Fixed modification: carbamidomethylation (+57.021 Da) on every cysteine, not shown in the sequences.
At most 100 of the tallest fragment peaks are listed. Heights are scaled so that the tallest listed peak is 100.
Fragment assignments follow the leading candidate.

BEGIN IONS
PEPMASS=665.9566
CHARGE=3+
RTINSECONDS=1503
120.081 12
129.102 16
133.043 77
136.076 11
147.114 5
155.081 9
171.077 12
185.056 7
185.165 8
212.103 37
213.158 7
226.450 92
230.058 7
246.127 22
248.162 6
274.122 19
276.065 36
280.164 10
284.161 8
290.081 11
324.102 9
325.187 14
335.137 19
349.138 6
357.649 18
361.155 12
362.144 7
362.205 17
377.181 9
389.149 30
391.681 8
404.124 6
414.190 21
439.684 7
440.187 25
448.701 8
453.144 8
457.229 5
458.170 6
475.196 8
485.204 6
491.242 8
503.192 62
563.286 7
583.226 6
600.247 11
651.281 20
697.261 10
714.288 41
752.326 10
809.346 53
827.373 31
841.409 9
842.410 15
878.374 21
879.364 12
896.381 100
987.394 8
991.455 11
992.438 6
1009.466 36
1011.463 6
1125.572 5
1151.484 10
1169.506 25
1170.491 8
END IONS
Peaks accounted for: y1-18 (129.10), a1 (133.04), y1 (147.11), int NP (212.10), y4^2 (246.13), y2 (248.16), int IC (274.12), b2 (276.07), int CE (290.08), int LNP (325.19), a3 (361.16), y3 (362.21), b3 (389.15), int CEN (404.12), y8-18^2 (439.68), a4 (475.20), y4 (491.24), b4 (503.19), b5-17 (583.23), b5 (600.25), y5 (651.28), b6-17 (697.26), b6 (714.29), y6 (752.33), y7 (809.35), b7 (827.37), y8-18 (878.37), y8-17 (879.36), y8 (896.38), b8 (987.39), y9-18 (991.46), y9-17 (992.44), y9 (1009.47), y10-18 (1151.48), y10 (1169.51), b10-17 (1170.49)
Likeliest peptide: CDLNPNICLSGTCENTK
Assignment confidence: secure, 99%
Modified residues: only the fixed ones
Elemental formula: C78H130N24O31S3
Monoisotopic mass: 1994.8496 Da
Mass error: -0.8 ppm
Bond coverage: 15 of 16
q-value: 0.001
Protein's organism: Homo sapiens
Neutral mass: 1994.848 Da
Specificity: one end was not made by the enzyme

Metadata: Taxonomy: Homo sapiens. Sample details: material: decellularized placental extracellular matrix. Protein cleavage by trypsin. The data come from Orbitrap Exploris 480.